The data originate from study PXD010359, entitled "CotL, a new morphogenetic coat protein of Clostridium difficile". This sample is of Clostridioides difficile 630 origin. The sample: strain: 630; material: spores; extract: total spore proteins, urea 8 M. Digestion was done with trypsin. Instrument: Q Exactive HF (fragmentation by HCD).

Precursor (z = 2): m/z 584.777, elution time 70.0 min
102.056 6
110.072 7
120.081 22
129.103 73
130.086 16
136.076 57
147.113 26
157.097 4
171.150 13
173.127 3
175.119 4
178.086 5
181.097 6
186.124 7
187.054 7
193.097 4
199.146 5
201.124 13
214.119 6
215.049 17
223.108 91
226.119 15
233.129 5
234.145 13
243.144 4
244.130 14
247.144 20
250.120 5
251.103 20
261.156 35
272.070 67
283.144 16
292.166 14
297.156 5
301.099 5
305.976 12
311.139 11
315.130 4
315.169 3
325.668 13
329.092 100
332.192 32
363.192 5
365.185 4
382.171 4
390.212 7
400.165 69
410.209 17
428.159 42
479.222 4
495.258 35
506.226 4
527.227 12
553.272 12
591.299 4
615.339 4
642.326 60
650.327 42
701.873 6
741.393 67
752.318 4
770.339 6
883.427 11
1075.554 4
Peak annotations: 147.113 is y1; 261.156 is y2; 332.192 is y3; 495.258 is y4; 642.326 is y5; 741.393 is y6; 215.049 is b2; 272.070 is b3; 329.092 is b4; 428.159 is b5; 527.227 is b6; 129.103 is y1-H2O; 130.086 is y1-NH3; 243.144 is y2-H2O; 244.130 is y2-NH3; 315.169 is y3-NH3; 187.054 is a2; 301.099 is a4; 400.165 is a5; 157.097 is internal GV; 171.150 is internal VV-CO; 199.146 is internal VV; 214.119 is internal GGV; 247.144 is internal VF; 283.144 is internal FY-CO; 311.139 is internal FY; 410.209 is internal VFY; 120.081 is immonium F; 136.076 is immonium Y
Sequence: C[Pyro-carbamidomethyl]AGGVVFYANK
Match confidence: likely, 75%
Runners-up: something unlisted [long shot, 25%]